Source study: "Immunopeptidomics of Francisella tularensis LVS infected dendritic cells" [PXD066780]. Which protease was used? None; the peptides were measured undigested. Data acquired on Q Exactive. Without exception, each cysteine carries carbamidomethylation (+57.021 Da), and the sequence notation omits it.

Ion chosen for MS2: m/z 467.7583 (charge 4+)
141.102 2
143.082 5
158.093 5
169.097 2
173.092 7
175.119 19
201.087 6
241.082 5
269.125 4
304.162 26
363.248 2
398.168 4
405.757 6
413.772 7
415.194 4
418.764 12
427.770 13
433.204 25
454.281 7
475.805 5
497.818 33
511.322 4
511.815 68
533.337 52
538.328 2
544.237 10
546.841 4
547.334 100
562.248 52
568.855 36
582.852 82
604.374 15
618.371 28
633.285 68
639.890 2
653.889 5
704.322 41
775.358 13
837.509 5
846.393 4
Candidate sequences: {"AKRRAVATPAAAAAEEER": "confident"}
Modified residues: none
Chemical formula: C77H134N28O26
Calculated monoisotopic mass: 1867.0024 Da
Error: +0.9 ppm
Matched intensity: 77%
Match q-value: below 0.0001
Protein match: Large neutral amino acids transporter small subunit 1 (Slc7a5, Q9Z127)
Residues: 6-23
Stretches of unproven order: A1-T8, P9-A10
Fragment assignments:
141.102 2 PA-28 internal
143.082 5 AA internal
158.093 5 y1-17
169.097 2 PA internal
173.092 7 AT internal
175.119 19 y1
201.087 6 AE internal
241.082 5 ?
269.125 4 ?
304.162 26 y2
363.248 2 ?
398.168 4 ?
405.757 6 ?
413.772 7 ?
415.194 4 y3-18
418.764 12 b8-18^2
427.770 13 b8^2
433.204 25 y3
454.281 7 ?
475.805 5 ?
497.818 33 ?
511.322 4 ?
511.815 68 b10^2
533.337 52 ?
538.328 2 b11-18^2
544.237 10 y4-18
546.841 4 ?
547.334 100 b11^2
562.248 52 y4
568.855 36 ?
582.852 82 b12^2
604.374 15 ?
618.371 28 b13^2
633.285 68 y5
639.890 2 ?
653.889 5 b14^2
704.322 41 y6
775.358 13 y7
837.509 5 b8-17
846.393 4 y8